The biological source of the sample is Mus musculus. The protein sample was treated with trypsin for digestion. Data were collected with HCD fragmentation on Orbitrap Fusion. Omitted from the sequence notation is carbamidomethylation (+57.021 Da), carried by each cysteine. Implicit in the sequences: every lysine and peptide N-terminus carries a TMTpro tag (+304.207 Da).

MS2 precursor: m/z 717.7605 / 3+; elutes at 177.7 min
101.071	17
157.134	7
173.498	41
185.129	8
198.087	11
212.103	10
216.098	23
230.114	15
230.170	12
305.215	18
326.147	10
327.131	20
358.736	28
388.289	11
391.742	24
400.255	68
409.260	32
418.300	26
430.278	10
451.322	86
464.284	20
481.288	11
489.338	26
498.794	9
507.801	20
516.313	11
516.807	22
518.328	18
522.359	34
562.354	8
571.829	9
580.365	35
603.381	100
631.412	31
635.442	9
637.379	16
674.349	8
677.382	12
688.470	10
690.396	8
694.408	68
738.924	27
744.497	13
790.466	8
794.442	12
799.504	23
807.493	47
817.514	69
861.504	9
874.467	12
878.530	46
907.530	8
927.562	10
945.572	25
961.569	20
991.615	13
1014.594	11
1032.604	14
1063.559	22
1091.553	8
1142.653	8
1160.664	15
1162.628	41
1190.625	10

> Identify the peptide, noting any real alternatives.
* LANLTQSQIALNEK, 99%

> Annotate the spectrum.
ion	m/z
b3	603.381
y1	451.322
b5	817.514
y3	694.408
y4	807.493
y5	878.530
y2	580.365
b2	489.338
b1	418.300
b6	945.572
internal QS	216.098
b5-H2O	799.504
tag ion	305.215
imm. Q	101.071
b8	1160.664
internal TQ	230.114
b7	1032.604
y6	991.615
y3-NH3	677.382
internal QS-H2O	198.087
b7-H2O	1014.594
internal TQ-H2O	212.103
b6-H2O	927.562
y5-NH3	861.504
internal IA	185.129
y2-H2O	562.354
y4-NH3	790.466
b8-H2O	1142.653
internal IA-CO	157.134